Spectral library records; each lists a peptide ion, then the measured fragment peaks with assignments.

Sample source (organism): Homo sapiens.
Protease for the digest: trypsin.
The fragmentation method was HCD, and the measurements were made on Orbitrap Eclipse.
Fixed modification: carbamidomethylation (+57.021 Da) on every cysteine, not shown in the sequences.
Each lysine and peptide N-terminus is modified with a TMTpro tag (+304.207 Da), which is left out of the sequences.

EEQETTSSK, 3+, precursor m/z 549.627
161.091 56
167.081 62
171.076 56
175.107 45
175.118 48
181.613 108
185.091 244
195.076 75
213.086 151
230.169 125
233.179 47
240.097 66 EQ-H2O internal
241.081 145
258.107 91 EQ internal
282.152 63
290.665 45
295.184 53
304.160 48
305.213 257 intact tag
323.224 63
345.708 48
346.181 78
352.113 50
366.713 53
375.718 154
388.286 77
392.245 51
396.231 63
406.261 53 a1
434.255 495 b1
451.318 671 y1
452.221 49
461.226 66
502.745 119
520.339 59 y2-H2O
521.287 69
535.303 79 a2
538.350 999 y2
545.287 52 b2-H2O
563.297 649 b2
580.324 212
589.360 70
607.371 66 y3-H2O
625.381 701 y3
653.376 159
663.361 87 a3
690.407 51
691.355 765 b3
723.345 136
726.428 281 y4
746.932 47
750.428 104
791.454 60
792.364 53
792.403 84 a4
803.372 48 b4-NH3
810.376 69
820.397 542 b4
827.475 77 y5
879.398 49
897.406 55
903.434 125 b5-H2O
921.443 92 b5
943.450 61
Certainty: near certain, 99%

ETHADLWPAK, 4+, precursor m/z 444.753
110.071 65 immonium H
120.080 54
136.075 13
141.102 25 PA-CO internal
159.091 206 immonium W
169.096 11 PA internal
170.059 16
175.118 19
181.609 18
187.086 31
197.128 11
230.169 42
233.179 20
278.181 67
300.674 18
305.213 135 intact tag
310.208 50 y3++
313.682 13
313.700 43
314.671 29
322.687 158
324.129 19 HAD internal
327.679 32 b3-H2O++
336.684 195 b3++
358.205 14
364.224 23
372.203 86 b4++
377.202 41
378.221 113
388.287 41
390.302 15
393.724 19
418.297 55
420.711 18 b5-H2O++
424.286 17
425.176 26 THAD internal
429.215 19
429.716 999 b5++
434.256 79 b1
434.763 31
450.316 12
451.318 488 y1
452.281 64
469.273 41
472.260 85
478.279 16
486.258 112 b6++
514.768 14
517.292 22 b2-H2O
522.355 207 y2
535.303 107 b2
555.355 20
557.303 25
564.402 13
565.300 14
579.297 12 b7++
581.323 21
619.407 65 y3
623.345 20
672.361 20 b3
696.349 30
721.380 19
755.434 12
858.423 33 b5
Certainty: near certain, 99%

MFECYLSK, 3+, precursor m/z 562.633
110.071 16
119.048 35
120.080 81 immonium F
136.075 663 immonium Y
136.079 16
173.128 17 LS-CO internal
181.060 24
181.607 54
181.614 76
199.070 24
201.122 16 LS internal
230.169 66
232.176 16
233.179 27
249.158 44
277.117 36 FE internal
290.079 16 EC internal
296.105 49 CY-CO internal
305.213 73 intact tag
324.100 19 CY internal
346.138 41
353.723 16
356.685 71
365.198 20
388.286 27
391.195 62
404.281 23
408.258 32 a1
435.249 19
436.253 311 b1
450.315 24
451.318 347 y1
491.291 29
508.339 40
520.339 33 y2-H2O
537.347 65
538.349 999 y2
548.333 27
555.326 32 a2
582.318 17
583.321 294 b2
609.386 20
633.422 36 y3-H2O
651.433 246 y3
654.354 46
684.368 61 a3
706.439 20
711.361 27
712.362 447 b3
729.388 30
763.444 22
763.945 22
765.451 19
765.953 20
767.438 15
780.381 27
781.383 480
814.495 57 y4
844.397 152 a4
871.390 25
872.392 527 b4
944.445 54
1007.460 120 a5
1035.455 197 b5
Certainty: near certain, 99%

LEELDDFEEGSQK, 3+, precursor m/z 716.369
120.080 455 immonium F
169.060 27
175.118 24
181.610 118
216.097 33 SQ internal
229.117 46 LD internal
230.169 79
231.060 32 DD internal
233.179 37
235.107 97 DF-CO internal
241.081 86 EE-H2O internal
249.122 45 FE-CO internal
255.108 27
256.092 25
259.091 74 EE internal
263.101 38 DF internal
277.117 98 FE internal
281.186 89
281.678 90 y2-NH3++
290.192 31 y2++
305.213 163 intact tag
323.224 25
325.194 33 y3-NH3++
344.144 61 LDD internal
344.700 24
353.213 27 y4-H2O++
388.286 84
390.302 94 a1
395.236 50
400.216 32
418.297 326 b1
450.315 34
451.318 668 y1
452.750 27
517.365 103
547.339 249 b2
561.365 29 y2-H2O
562.350 155 y2-NH3
579.376 184 y2
617.428 31
645.423 232
648.391 34 a3
658.371 28 b3-H2O
666.408 156 y3
675.379 41
676.381 576 b3
684.411 25
688.466 28
705.418 45 y4-H2O
706.403 36 y4-NH3
723.429 275 y4
761.469 25 a4
789.465 166 b4
834.460 60 y5-H2O
852.471 120 y5
904.491 194 b5
963.504 31 y6-H2O
981.514 42 y6
1001.507 55 b6-H2O
1018.515 59
1019.517 999 b6
1138.590 44 a7
1166.585 117 b7
1295.627 95 b8
Certainty: near certain, 99%

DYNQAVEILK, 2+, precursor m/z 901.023
110.071 58
112.500 44
112.528 42
112.531 57
112.549 38
112.564 47
112.584 66
112.627 45
112.633 37
118.665 46
118.695 56
118.702 44
118.729 38
118.754 44
118.795 49
118.807 46
125.380 45
125.405 44
125.417 37
125.440 48
125.447 39
136.075 62 immonium Y
140.500 37
140.563 40
140.573 39
140.630 50
140.688 49
140.697 46
149.134 41
149.206 43
149.211 56
149.234 52
149.357 38
158.609 46
158.707 49
169.083 41
169.096 45
175.119 75
180.542 37
181.605 93
181.612 999
223.114 37
230.170 84
232.177 50
250.551 38
260.205 38
282.043 39
305.214 115 intact tag
336.707 38
420.241 131 b1
451.319 114 y1
557.771 39
564.402 74 y2
583.302 40 b2
677.487 51 y3
697.347 52 b3
714.375 41
825.406 59 b4
896.442 98 b5
906.436 50
1104.686 38 y7
1118.760 39
1124.551 157 b7
1284.632 37
Certainty: near certain, 99%

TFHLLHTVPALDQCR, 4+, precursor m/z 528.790
110.071 735 immonium H
120.081 147 immonium F
136.076 133
141.102 332 PA-CO internal
158.092 74 y1-NH3
169.097 307 PA internal
175.119 203 y1
181.606 78
181.613 171
193.108 99
221.103 252 HT-H2O internal
223.155 92 HL-CO internal
230.170 97
239.114 101 HT internal
251.150 104 HL internal
292.178 70
305.214 192 intact tag
318.123 134 y2-NH3
323.225 135
331.701 105
334.187 139
335.149 109 y2
342.545 133
345.698 999 b3++
351.877 188 b6+++
370.224 131
376.287 64
379.556 243
385.559 75 b7+++
388.288 78
397.208 111 PALD internal
402.240 693 b4++
404.283 176
406.262 208 b1
430.208 297 y7++
444.784 69
446.181 140 y3-NH3
451.320 639
458.782 301 b5++
463.208 745 y3
509.304 127
513.314 283
525.335 65 a2
550.388 177
551.352 84
553.330 554 b2
555.822 190
562.352 81
564.404 189
568.830 808 b7-H2O++
577.835 157 b7++
578.234 528 y4
604.366 67
618.364 129 b8-H2O++
662.393 140 a3
690.389 542 b3
691.318 574 y5
753.372 85
762.355 681 y6
775.477 96 a4
803.472 380 b4
859.407 764 y7
909.471 64
916.555 493 b5
Certainty: near certain, 99%